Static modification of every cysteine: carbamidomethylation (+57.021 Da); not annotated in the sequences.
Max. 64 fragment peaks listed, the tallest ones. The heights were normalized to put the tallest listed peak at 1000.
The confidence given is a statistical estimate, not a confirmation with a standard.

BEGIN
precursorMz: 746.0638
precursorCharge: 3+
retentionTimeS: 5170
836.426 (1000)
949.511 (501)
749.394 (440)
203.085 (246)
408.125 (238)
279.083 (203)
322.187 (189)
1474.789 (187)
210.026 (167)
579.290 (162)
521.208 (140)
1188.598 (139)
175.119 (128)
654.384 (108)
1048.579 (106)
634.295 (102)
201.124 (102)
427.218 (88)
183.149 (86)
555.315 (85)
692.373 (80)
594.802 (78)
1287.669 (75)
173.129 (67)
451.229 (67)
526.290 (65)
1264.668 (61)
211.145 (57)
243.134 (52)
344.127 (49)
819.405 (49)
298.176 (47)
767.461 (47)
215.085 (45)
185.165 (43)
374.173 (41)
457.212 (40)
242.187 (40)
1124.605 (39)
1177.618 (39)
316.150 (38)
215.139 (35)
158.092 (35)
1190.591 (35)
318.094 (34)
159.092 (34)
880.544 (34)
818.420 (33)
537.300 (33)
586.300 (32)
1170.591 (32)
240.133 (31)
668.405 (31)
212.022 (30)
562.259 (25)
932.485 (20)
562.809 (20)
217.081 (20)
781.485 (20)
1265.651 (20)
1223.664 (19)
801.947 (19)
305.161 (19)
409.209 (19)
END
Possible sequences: {"MM(+15.99)ELLKPLSEVISGIQEFR": "about even", "M(+15.99)MELLKPLSEVISGIQEFR": "about even"}
Neutral mass: 2235.170 Da
Interpreted peaks (first sequence):
y1-NH3: 158.092
int LS-CO: 173.129
y1: 175.119
int PL-CO: 183.149
int LS: 201.124
int PL: 211.145
b2-CH4SO: 215.085
int EL-CO: 215.139
int SE: 217.081
int LK: 242.187
int EL: 243.134
b2: 279.083
int PLS: 298.176
y2-NH3: 305.161
int SEV: 316.150
y2: 322.187
b3-CH4SO: 344.127
b3: 408.125
int PLSE: 427.218
y3: 451.229
b4-CH4SO: 457.212
b4: 521.208
int PLSEV: 526.290
y4-NH3: 562.259
y4: 579.290
b10^2: 594.802
b5: 634.295
y5: 692.373
y6: 749.394
y14^2: 801.947
y7-H2O: 818.420
y7-NH3: 819.405
y7: 836.426
y8-NH3: 932.485
y8: 949.511
y9: 1048.579
b10-CH4SO: 1124.605
b10-H2O: 1170.591
y10: 1177.618
b10: 1188.598
b11-CH4SO: 1223.664
b11: 1287.669
y13: 1474.789

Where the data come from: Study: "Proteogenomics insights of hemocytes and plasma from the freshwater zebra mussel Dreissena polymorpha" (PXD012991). The sample under study is from Dreissena polymorpha. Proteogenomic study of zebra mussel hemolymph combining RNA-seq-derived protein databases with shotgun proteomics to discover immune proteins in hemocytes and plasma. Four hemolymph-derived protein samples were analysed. Digest: trypsin. These spectra were measured on Q Exactive.